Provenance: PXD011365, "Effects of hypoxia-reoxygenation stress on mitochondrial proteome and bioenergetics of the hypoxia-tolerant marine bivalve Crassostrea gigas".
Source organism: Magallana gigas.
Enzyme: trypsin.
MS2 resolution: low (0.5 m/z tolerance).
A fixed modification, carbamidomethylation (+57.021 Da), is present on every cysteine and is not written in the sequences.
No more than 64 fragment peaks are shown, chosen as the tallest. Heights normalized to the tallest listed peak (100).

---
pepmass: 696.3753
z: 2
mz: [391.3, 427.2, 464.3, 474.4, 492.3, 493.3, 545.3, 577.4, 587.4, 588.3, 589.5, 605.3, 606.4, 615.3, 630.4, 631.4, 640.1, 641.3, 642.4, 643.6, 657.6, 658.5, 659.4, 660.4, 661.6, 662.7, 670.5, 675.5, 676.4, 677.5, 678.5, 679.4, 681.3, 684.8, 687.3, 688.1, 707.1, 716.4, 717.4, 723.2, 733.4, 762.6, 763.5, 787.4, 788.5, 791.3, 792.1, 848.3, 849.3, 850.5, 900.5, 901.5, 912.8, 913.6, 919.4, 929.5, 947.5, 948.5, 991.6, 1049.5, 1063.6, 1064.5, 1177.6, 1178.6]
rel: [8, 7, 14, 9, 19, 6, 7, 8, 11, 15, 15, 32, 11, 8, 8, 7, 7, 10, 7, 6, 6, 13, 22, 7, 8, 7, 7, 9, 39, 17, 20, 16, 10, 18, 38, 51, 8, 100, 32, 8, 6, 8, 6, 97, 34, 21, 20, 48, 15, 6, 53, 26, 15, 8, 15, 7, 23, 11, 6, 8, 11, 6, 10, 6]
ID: LTNYLAPELTEK
Conf.: 99%
Not ruled out: -
Modifications: none
Formula: C63H102N14O21
Calculated mass: 1390.7344 Da
Precursor error: +1.2 ppm
Intensity explained: 57%
Bond coverage: 6 of 11
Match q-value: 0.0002
Order taken from the database: P7-K12
Identified fragments:
y_6: 716.4
y_7: 787.4
y_8: 900.5
y_9: 1063.6
y_10: 1177.6
y_10++: 589.5
y_11++: 640.1
b_4: 492.3
b_5: 605.3
b_6: 676.4
b_5-H2O: 587.4
b_5-NH3: 588.3
b_6-NH3: 659.4
a_4: 464.3
a_5: 577.4
prec-H2O++: 687.3
b_4 isotope: 493.3
b_5 isotope: 606.4
b_6-NH3 isotope: 660.4
b_6 isotope: 677.5
y_6 isotope: 717.4
y_7 isotope: 788.5
y_8 isotope: 901.5
y_9 isotope: 1064.5
y_10 isotope: 1178.6